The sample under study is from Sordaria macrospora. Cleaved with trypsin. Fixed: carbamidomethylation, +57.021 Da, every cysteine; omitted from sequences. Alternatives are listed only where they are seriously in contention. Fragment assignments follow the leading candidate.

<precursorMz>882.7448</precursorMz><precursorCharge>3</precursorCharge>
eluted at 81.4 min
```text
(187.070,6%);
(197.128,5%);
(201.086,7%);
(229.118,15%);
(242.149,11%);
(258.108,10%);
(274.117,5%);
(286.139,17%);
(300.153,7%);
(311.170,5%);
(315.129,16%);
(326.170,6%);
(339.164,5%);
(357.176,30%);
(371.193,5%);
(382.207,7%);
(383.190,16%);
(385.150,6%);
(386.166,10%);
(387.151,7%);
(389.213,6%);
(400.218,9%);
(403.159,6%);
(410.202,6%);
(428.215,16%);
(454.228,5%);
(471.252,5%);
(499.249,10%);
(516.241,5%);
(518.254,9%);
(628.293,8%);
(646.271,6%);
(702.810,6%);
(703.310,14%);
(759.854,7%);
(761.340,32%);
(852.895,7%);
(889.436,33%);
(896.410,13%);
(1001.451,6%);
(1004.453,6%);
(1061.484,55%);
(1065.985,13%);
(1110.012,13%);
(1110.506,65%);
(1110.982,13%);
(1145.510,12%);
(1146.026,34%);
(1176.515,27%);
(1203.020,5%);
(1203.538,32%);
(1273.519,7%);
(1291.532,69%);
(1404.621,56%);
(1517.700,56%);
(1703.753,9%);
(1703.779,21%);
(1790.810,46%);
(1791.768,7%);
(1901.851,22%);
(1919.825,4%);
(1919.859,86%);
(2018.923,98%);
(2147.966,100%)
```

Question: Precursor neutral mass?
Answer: Taking the proton mass 1.00728 off the m/z and then multiplying by 3 gives 2645.213 Da.

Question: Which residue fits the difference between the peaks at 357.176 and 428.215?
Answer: Gap: 71.039 | Match: alanine (A) | Residue mass: 71.037

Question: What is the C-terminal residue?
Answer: Arginine, symbol R.

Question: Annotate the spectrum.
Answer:
187.070,int DA
201.086,int AE
229.118,int LD
242.149,b3
258.108,int DAA
274.117,int SW
286.139,int GLD
300.153,int LDA
339.164,b4-H2O
357.176,b4
371.193,int LDAA
385.150,int ESW-H2O
387.151,int DAAE
389.213,y3
400.218,a5
403.159,int ESW
410.202,b5-H2O
428.215,b5
471.252,a6
499.249,b6
516.241,int ESWL
518.254,y4
628.293,b7
646.271,y12++
702.810,y13++
761.340,y7
889.436,y8
1001.451,y18-NH3++
1004.453,y9
1061.484,y10
1065.985,y19-NH3++
1110.012,y20++
1145.510,y21++
1176.515,y11
1273.519,y12-H2O
1291.532,y12
1404.621,y13
1517.700,y14
1703.779,y15
1790.810,y16
1901.851,y17-H2O
1919.859,y17
2018.923,y18
2147.966,y19

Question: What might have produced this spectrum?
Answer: AGLDAAEVESWLLDDGDKGGEEVDR (confidence 0.99)

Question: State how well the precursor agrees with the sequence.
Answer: Expected m/z 882.7437; deviation +1.2 ppm.

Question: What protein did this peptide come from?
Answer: DSBA-like thioredoxin domain-containing protein (SMACR_03660, A0A8S8ZWD3), residues 156 to 180.

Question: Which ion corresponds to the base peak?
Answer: m/z 2147.966 is y19: the last 19 residues (EVESWLLDDGDKGGEEVDR), charge 1+.

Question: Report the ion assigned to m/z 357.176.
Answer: m/z 357.176 corresponds to b4, i.e. the first 4 residues (AGLD), charge 1+.